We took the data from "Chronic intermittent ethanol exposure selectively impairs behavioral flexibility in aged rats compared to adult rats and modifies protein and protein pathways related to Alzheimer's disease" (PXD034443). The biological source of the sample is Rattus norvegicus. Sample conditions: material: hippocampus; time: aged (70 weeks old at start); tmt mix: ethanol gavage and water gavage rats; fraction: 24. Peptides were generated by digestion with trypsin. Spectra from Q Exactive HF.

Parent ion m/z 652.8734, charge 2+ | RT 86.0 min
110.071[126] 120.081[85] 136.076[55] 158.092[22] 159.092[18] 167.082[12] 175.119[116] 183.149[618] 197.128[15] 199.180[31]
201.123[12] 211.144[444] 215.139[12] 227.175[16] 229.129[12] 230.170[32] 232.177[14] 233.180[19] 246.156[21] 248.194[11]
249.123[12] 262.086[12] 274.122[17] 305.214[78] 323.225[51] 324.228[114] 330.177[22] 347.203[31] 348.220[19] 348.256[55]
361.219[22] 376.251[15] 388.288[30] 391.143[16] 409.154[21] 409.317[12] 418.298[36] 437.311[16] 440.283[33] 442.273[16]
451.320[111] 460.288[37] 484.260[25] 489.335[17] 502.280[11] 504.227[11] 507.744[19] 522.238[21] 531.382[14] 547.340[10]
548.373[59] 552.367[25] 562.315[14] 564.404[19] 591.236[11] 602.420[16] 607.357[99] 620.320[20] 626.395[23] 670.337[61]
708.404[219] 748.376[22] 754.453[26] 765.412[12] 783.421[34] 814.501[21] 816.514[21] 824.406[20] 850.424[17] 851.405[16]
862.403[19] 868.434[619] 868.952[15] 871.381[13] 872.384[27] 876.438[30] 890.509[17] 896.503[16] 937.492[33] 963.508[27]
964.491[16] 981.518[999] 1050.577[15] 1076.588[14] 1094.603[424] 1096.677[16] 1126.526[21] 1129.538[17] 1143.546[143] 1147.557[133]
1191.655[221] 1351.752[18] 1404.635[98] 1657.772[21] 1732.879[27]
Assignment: IPILC[+57.0215]TFLTAR, probability 99%
Mods: carbamidomethylation on C5 | Theoretical neutral mass: 1303.7322 Da | Precursor mass error: +0.0 ppm | Intensity explained: 70% | Cleavages seen: 10 of 10 | From protein: Neurochondrin (Ncdn, O35095) | Position in protein: 130-140 | Taxon: Rattus norvegicus
Peaks accounted for: 981.52: y8 | 868.43: y7 | 183.15: a2 | 211.14: b2 | 1094.60: y9 | 1191.66: y10 | 708.40: y6 | 175.12: y1 | 324.23: b3 | 607.36: y5 | 120.08: Imm-F | 460.29: y4 | 347.20: y3 | 199.18: IL-CO internal | 963.51: y8-H2O | 484.26: PILC[+57.0215] internal | 330.18: y3-NH3 | 158.09: y1-NH3 | 409.15: C[+57.0215]TF internal | 522.24: LC[+57.0215]TF internal | 246.16: y2 | 274.12: LC[+57.0215] internal | 850.42: y7-H2O | 442.27: y4-H2O | 851.41: y7-NH3 | 437.31: b4 | 227.18: IL internal | 391.14: C[+57.0215]TF-H2O internal | 964.49: y8-NH3 | 197.13: LT-H2O internal | 1076.59: y9-H2O | 215.14: LT internal | 409.32: a4 | 229.13: y2-NH3 | 262.09: C[+57.0215]T internal | 249.12: TF internal